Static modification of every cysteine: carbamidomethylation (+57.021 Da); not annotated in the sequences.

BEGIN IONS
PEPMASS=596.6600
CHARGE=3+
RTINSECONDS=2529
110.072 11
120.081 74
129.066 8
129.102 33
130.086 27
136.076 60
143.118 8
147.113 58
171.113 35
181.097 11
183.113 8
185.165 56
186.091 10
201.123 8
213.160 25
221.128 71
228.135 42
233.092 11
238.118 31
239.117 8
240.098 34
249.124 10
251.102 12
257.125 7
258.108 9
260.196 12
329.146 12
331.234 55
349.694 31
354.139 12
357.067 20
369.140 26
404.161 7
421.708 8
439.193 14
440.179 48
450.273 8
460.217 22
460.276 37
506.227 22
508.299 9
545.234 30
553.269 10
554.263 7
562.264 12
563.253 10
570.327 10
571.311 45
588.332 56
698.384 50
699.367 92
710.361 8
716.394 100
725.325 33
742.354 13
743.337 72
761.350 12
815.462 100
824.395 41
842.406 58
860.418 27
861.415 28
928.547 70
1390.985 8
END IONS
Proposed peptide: LGGN(+0.98)YGPTVLVQQEALK
Probability: 80%
Other candidates: LGGNYGPTVLVQQEALK as its M+1 isotope, 10%
A deamidated peptide is hard to tell from a heavier isotope of the unmodified one.
From protein: Branched-chain-amino-acid aminotransferase, mitochondrial (BCAT2, O15382) | Protein positions: 230-246
Fragment matches under the best match:
129.102,y1-H2O
130.086,y1-NH3
136.076,imm. Y
143.118,a2
147.113,y1
171.113,b2
183.113,int(TV-H2O)
185.165,int(VL-CO)
201.123,int(TV)
213.160,int(VL)
228.135,b3
240.098,int(QE-H2O)
257.125,int(QQ)
258.108,int(QE)
260.196,y2
329.146,int(QEA)
331.234,y3
349.694,y6-H2O(2+)
460.276,y4
506.227,b5
545.234,b6-H2O
563.253,b6
570.327,y5-H2O
571.311,y5-NH3
588.332,y5
698.384,y6-H2O
699.367,y6-NH3
716.394,y6
743.337,b8-H2O
761.350,b8
815.462,y7
842.406,b9-H2O
860.418,b9
861.415,b9 13C
928.547,y8

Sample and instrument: Species: Homo sapiens. The proteins were cleaved with trypsin. Fragmentation used: HCD.